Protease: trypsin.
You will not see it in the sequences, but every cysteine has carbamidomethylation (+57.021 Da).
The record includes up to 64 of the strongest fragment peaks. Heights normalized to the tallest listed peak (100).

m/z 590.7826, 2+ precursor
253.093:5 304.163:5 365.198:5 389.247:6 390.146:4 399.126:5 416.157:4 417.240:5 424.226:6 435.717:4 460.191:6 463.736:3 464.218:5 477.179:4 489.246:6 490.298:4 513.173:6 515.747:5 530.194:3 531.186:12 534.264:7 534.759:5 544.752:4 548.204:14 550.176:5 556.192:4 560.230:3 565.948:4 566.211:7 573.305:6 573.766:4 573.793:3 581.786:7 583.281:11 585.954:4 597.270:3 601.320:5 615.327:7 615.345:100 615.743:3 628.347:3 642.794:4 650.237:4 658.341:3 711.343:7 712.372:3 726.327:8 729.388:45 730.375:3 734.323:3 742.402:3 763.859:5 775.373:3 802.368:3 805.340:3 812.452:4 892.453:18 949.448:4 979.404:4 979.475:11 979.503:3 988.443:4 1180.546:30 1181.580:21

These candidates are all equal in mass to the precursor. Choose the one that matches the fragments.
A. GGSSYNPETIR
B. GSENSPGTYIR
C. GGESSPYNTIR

Answer: A, GGSSYNPETIR.

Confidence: firm
Matched peaks: y5 615.345, y6 729.388, y7 892.453, b6-H2O 548.204, y8 979.475, p-H2O 2+ 581.786, b6 566.211, y3 389.247, y6 2+ 365.198, b10-H2O 988.443, y6-NH3 712.372